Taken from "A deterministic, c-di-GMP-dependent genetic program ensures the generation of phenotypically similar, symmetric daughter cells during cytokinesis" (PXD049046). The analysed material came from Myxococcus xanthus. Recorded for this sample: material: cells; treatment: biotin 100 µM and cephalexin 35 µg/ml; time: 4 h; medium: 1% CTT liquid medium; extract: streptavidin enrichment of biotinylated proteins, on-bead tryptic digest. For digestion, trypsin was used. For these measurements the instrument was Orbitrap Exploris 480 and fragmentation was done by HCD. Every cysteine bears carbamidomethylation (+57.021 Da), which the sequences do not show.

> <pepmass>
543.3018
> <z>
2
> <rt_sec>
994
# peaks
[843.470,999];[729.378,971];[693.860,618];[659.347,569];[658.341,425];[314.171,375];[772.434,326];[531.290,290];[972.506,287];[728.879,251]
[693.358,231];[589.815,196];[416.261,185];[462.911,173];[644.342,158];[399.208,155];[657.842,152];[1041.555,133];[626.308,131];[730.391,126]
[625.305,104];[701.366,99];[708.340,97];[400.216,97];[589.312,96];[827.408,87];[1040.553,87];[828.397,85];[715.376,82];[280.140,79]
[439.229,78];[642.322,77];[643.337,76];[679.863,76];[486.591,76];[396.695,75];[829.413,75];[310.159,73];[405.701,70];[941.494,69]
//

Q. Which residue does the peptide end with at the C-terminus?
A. Arginine, i.e. R.

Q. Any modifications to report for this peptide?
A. Negative.

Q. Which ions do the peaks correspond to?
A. 416.261 y4, 531.290 y5, 659.347 y6, 772.434 y7, 843.470 y8, 972.506 y9, 314.171 b3, 642.322 y6-NH3

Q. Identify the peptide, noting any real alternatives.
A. IEALQDAVAR 99%

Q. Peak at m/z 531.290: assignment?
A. You are looking at y5 at m/z 531.290, which corresponds to the last 5 residues (DAVAR), charge 1+.

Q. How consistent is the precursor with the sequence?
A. The calculated m/z comes out at 543.3011, for an error of +1.3 ppm.

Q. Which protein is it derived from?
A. Ferric uptake regulation protein (BHS09_18260, A0AAE6G8C7), residues 100 to 109 (other genes whose proteins hold it: 1).